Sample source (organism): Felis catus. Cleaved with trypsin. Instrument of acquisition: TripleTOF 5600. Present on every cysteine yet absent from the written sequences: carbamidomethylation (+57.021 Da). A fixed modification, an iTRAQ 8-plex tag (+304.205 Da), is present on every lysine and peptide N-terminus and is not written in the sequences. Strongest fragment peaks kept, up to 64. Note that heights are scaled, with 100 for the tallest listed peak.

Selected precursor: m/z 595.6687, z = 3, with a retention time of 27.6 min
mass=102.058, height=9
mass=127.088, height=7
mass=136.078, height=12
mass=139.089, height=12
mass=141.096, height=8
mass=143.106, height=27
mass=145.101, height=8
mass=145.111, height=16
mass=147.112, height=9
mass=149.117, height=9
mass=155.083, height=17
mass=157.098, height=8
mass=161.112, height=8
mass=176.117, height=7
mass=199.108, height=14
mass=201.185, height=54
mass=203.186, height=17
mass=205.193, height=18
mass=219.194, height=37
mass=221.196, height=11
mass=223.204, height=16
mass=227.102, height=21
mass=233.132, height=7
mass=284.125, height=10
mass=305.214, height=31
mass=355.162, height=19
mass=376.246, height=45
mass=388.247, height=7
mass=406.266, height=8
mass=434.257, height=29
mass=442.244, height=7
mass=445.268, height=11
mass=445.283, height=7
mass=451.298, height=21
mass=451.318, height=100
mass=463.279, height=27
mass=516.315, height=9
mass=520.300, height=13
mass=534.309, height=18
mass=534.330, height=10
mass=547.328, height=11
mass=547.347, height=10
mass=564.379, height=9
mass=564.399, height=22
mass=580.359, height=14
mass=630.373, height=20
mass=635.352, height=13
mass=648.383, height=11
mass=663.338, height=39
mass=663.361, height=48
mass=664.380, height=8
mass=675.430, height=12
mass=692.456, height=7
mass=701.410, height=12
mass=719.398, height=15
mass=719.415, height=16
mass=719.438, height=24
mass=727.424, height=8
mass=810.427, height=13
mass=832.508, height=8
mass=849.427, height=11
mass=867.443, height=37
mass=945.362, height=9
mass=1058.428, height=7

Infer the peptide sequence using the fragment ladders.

The neutral mass of the precursor (m/z 595.6687, 3+) is 1783.984 Da.

Starting from water plus a proton (19.018), the y series reads from the C-terminus:
y1 451.318: +432.300 = K(+304.21)
y2 564.399: +113.081 = L/I
y3 692.456: +128.057 = Q
Whole peptide (MH+) minus the last y ion: 1092.54 = unidentified residues

The b series goes from the N-terminus, and its starting value is a proton (1.007):
b1 376.246: +375.239 = A with the terminal +304.21
b2 463.279: +87.033 = S
b3 534.309: +71.030 = A
b4 663.361: +129.052 = E
b5 810.427: +147.066 = F
b6 867.443: +57.016 = G

The complement of y 692.456 lies 226.10 from b 867.443: maybe E + P; order not shown

What the steps support is ASAEFG<gap 226.10>QLK; they leave the rest open. I and L are not distinguished.

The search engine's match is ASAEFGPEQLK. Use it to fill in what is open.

PE weighs 226.095, for the gap of 226.10.
The peptide's calculated mass is 1783.993 Da.

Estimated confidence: almost certain, 99%
Annotation: 376.246 [b1]; 445.268 [b2-18]; 451.318 [y1]; 463.279 [b2]; 516.315 [b3-18]; 534.309 [b3]; 564.399 [y2]; 663.361 [b4]; 675.430 [y3-17]; 692.456 [y3]; 810.427 [b5]; 849.427 [b6-18]; 867.443 [b6]